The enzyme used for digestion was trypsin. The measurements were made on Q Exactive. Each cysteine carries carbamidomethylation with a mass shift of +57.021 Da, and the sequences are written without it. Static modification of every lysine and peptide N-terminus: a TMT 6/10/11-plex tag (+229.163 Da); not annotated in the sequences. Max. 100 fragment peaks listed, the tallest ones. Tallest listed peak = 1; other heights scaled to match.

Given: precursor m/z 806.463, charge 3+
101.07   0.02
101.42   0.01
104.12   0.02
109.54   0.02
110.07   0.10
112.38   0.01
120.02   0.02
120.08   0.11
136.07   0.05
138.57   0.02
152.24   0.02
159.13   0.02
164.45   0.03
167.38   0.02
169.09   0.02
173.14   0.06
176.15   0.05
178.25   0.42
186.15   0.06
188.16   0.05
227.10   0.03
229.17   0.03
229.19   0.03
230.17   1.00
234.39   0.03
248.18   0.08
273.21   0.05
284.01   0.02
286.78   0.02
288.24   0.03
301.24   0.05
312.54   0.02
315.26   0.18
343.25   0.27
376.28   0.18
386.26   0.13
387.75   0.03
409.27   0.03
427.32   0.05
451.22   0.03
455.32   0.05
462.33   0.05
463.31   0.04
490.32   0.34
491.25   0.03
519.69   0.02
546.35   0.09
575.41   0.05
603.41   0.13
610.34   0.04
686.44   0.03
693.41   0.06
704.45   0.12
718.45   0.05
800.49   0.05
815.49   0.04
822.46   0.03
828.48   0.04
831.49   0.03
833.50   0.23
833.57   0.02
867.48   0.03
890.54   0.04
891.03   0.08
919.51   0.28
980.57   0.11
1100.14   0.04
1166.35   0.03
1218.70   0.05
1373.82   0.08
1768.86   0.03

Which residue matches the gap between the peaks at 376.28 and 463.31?
Gap 87.03: serine (S), residue mass 87.03.

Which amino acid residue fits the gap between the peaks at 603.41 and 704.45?
Between the peaks lies a gap of 101.04, matching threonine (T), for which the residue mass is 101.05.

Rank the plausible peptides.
LFITEFPKPEFM(ox)SK
ID confidence: 0.99

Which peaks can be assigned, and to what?
230.17 (whole tag); 490.32 (b2); 919.51 (y6-CH4SO); 343.25 (b1); 833.50 (b5); 315.26 (a1); 376.28 (y1); 603.41 (b3); 704.45 (b4); 120.08 (Imm-F); 980.57 (b6); 546.35 (y3-CH4SO); 1373.82 (y8-CH4SO); 693.41 (y4-CH4SO); 575.41 (a3); 462.33 (a2); 828.48 (internal PKPEF); 463.31 (y2); 815.49 (b5-H2O); 610.34 (y3); 491.25 (internal FITE); 686.44 (b4-H2O); 822.46 (y5-CH4SO)

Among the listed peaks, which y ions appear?
y1, y2 and y3.